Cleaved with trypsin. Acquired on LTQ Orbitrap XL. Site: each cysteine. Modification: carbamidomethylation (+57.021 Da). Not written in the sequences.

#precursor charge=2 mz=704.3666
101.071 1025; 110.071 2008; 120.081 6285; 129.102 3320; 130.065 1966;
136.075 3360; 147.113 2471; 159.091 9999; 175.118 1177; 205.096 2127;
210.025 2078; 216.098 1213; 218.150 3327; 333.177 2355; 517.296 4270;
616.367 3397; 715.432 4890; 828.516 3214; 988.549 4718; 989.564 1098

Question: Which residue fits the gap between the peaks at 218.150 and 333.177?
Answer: Peak-to-peak difference 115.027; matches aspartate (D), residue mass 115.027.

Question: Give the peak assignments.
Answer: 147.113 (y1) | 218.150 (y2) | 333.177 (y3) | 517.296 (y5) | 616.367 (y6) | 715.432 (y7) | 828.516 (y8) | 988.549 (y9) | 205.096 (b2) | 129.102 (y1-H2O) | 216.098 (internal-SQ) | 101.071 (imm. Q) | 120.081 (imm. F)

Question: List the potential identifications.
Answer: FGSQCIVVAIDAK
Probability: 99%
Competing matches: none